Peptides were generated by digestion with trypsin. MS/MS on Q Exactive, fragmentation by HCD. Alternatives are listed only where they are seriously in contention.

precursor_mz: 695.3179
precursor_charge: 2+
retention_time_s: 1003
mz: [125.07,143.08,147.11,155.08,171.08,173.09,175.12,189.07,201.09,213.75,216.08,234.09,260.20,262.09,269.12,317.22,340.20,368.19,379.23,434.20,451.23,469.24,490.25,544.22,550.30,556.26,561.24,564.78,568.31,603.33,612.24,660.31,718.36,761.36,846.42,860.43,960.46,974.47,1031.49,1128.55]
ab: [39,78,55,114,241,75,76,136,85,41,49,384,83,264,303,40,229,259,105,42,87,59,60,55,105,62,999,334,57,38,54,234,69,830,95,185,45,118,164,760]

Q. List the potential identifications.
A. C[Carbamidomethyl]TPGNVTVPC[Carbamidomethyl]ER - 0.99

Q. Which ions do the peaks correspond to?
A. {"PG internal": 155.08, "y1": 175.12, "a2": 234.09, "b2": 262.09, "PGN internal": 269.12, "PGNV internal": 368.19, "PGNVT internal": 469.24, "y4-17": 544.22, "y10-17^2": 556.26, "y4": 561.24, "y10^2": 564.78, "PGNVTV internal": 568.31, "b6-17": 612.24, "y5": 660.31, "y6": 761.36, "y7": 860.43, "y8": 974.47, "y9": 1031.49, "y10": 1128.55}

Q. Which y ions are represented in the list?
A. y1, y4, y5, y6, y7, y8, y9 and y10.

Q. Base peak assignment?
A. The ion observed at m/z 561.24 is y4. It represents the last 4 residues (PCER), charge 1+.

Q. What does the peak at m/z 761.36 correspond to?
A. m/z 761.36 is labelled y6, which refers to the last 6 residues (TVPCER), charge 1+.

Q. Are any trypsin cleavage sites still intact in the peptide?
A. No missed cleavages.